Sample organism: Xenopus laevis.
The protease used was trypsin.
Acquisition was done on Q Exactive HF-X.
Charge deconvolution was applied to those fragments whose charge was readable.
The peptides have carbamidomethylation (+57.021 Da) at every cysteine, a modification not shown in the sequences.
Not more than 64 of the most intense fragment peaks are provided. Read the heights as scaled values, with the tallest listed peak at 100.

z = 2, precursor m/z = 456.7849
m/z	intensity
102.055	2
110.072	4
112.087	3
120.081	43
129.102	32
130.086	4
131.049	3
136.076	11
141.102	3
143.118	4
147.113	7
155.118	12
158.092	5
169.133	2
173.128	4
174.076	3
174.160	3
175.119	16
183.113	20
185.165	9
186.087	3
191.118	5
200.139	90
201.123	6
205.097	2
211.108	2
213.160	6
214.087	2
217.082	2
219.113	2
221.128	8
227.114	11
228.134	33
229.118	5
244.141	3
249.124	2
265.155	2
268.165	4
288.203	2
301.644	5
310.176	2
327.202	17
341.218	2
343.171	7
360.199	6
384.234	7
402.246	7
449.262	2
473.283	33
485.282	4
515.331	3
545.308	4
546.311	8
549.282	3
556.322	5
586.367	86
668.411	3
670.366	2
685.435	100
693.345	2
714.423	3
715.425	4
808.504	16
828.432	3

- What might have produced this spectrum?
  NLVILNAR
Match confidence: almost certain

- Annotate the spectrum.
  112.087 → imm. R-NH3
158.092 → y1-NH3+
175.119 → y1+
185.165 → internal LV-CO
186.087 → internal NA
200.139 → a2+
211.108 → b2-NH3+
213.160 → internal LV
228.134 → b2+
310.176 → b3-NH3+
327.202 → b3+
341.218 → internal ILN
343.171 → y3-NH3+
360.199 → y3+
473.283 → y4+
586.367 → y5+
668.411 → y6-NH3+
685.435 → y6+

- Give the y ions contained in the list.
  y1, y3, y4, y5 and y6.

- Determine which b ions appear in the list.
  b2 and b3.